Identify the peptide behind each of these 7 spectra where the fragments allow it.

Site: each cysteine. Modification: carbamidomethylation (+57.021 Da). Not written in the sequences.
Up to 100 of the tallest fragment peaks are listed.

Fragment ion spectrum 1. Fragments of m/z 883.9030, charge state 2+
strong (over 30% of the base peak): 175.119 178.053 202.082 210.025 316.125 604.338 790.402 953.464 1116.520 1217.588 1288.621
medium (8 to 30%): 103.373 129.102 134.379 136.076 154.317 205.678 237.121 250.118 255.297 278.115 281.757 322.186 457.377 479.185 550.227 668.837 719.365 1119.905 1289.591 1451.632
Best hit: no confident match

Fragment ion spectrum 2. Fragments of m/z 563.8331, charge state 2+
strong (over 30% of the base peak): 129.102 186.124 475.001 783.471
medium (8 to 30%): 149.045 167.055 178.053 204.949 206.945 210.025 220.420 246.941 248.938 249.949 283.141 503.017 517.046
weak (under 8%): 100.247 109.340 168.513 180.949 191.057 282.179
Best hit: no peptide assigned

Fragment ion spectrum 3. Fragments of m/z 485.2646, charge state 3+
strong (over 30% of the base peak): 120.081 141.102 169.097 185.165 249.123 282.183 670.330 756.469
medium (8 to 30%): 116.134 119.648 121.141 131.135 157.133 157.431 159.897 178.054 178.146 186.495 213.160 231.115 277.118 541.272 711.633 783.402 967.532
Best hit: EFLPAIIEAAHSR
Est. probability: 0.65
Other contenders: something unlisted (confidence 0.35)
Annotation: 120.08 [imm F], 249.12 [a2], 277.12 [b2], 282.18 [internal-LPA], 670.33 [y6], 783.40 [y7], 967.53 [y9]

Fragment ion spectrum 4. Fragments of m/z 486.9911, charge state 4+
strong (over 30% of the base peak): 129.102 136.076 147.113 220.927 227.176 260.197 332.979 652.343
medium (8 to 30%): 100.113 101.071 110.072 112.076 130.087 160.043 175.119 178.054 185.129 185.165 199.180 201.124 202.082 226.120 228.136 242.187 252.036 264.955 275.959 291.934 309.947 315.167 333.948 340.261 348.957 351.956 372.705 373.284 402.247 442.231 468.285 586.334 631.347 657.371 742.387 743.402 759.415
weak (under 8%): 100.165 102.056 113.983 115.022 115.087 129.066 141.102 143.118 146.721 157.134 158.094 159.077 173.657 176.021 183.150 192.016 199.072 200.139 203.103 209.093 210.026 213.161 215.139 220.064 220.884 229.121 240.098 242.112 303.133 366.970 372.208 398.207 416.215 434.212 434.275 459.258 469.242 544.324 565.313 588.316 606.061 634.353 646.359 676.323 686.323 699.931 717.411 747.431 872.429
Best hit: no confident match

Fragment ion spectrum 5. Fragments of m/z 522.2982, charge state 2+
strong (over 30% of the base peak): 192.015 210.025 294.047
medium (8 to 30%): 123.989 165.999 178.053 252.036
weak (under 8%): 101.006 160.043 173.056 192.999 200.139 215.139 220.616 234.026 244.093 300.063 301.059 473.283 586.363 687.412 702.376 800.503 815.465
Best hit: DGAITILQGR
Est. probability: 0.75
Other contenders: something unlisted (confidence 0.25)
Annotation: 173.06 [b2], 244.09 [b3], 473.28 [y4], 586.36 [y5], 687.41 [y6], 800.50 [y7]

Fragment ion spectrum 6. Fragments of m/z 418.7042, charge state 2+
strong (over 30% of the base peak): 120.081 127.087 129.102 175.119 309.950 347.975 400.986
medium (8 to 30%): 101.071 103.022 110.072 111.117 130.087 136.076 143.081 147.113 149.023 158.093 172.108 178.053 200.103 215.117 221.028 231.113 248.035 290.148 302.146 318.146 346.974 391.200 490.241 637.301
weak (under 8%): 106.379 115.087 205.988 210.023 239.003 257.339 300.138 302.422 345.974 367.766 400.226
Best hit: no peptide assigned

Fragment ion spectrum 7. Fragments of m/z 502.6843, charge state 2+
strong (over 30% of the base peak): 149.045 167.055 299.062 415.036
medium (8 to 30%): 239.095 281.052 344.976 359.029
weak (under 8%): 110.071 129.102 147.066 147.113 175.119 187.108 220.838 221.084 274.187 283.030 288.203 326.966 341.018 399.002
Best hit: unidentified

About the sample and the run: The peptides result from digestion with trypsin. Instrument of acquisition: Orbitrap Fusion. Note that fragments of known charge are reported as if singly charged.